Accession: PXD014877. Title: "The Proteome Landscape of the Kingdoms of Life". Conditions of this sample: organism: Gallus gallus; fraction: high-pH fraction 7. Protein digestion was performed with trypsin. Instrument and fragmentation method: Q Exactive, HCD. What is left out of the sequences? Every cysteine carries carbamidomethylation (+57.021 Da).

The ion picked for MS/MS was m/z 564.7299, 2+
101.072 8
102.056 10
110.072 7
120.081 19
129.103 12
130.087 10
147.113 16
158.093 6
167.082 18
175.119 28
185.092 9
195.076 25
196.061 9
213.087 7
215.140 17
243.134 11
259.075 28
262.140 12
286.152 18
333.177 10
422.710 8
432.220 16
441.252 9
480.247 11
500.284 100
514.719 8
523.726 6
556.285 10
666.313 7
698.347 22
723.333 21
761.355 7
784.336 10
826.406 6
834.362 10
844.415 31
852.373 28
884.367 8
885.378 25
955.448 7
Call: EM(+15.99)EGGEFADK
Estimated probability: 0.99
Molecular formula: C46H69N11O20S
Precursor error: +1.0 ppm
Matched intensity: 32%
Cleavages seen: 7 of 9
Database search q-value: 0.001
Protein match: Nuclear speckle splicing regulatory protein 1 (NSRP1, A0A8V1ANF7)
Residues: 130-139
Precursor neutral mass: 1127.445 Da
Assigned peaks:
101.072 8 unknown
102.056 10 a1
110.072 7 unknown
120.081 19 Imm-F
129.103 12 y1-H2O
130.087 10 y1-NH3
147.113 16 y1
158.093 6 unknown
167.082 18 unknown
175.119 28 unknown
185.092 9 unknown
195.076 25 unknown
196.061 9 unknown
213.087 7 b2-CH4SO
215.140 17 unknown
243.134 11 unknown
259.075 28 b2-H2O
262.140 12 y2
286.152 18 unknown
333.177 10 y3
422.710 8 unknown
432.220 16 unknown
441.252 9 unknown
480.247 11 y4
500.284 100 unknown
514.719 8 unknown
523.726 6 unknown
556.285 10 unknown
666.313 7 y6
698.347 22 unknown
723.333 21 y7
761.355 7 unknown
784.336 10 unknown
826.406 6 unknown
834.362 10 y8-H2O
844.415 31 unknown
852.373 28 y8
884.367 8 unknown
885.378 25 unknown
955.448 7 unknown